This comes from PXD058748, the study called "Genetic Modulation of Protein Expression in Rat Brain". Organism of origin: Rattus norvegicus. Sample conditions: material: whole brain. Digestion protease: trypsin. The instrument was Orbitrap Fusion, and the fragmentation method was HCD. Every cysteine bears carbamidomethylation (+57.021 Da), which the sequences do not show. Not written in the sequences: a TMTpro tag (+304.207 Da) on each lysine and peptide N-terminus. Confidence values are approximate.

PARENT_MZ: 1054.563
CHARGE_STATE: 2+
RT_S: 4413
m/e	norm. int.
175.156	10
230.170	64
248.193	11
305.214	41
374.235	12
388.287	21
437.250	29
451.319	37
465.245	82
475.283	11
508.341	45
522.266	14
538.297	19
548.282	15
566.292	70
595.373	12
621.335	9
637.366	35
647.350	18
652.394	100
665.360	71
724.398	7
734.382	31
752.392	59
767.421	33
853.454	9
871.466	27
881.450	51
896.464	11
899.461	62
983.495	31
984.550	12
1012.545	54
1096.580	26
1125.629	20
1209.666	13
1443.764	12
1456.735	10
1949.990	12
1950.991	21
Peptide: CTVSFLLSEDGSGK
Reliability: 0.99
Modified residues: only the fixed ones
Formula: C79[13C]14H152N18[15N]4O30S
Bond coverage: 13 of 13
Protein: Hexokinase-1 (Hk1, P05708)
Position in protein: 886-899
Neutral mass: 2107.111 Da
Residues whose order the peaks leave open: none
Ions assigned: 305.214 = tag ion, 437.250 = a1, 451.319 = y1, 465.245 = b1, 508.341 = y2, 538.297 = a2, 548.282 = b2-H2O, 566.292 = b2, 595.373 = y3, 637.366 = a3, 647.350 = b3-H2O, 652.394 = y4, 665.360 = b3, 724.398 = a4, 734.382 = b4-H2O, 752.392 = b4, 767.421 = y5, 871.466 = a5, 881.450 = b5-H2O, 896.464 = y6, 899.461 = b5, 983.495 = y7, 984.550 = a6, 1012.545 = b6, 1096.580 = y8, 1125.629 = b7, 1209.666 = y9, 1443.764 = y11, 1456.735 = b10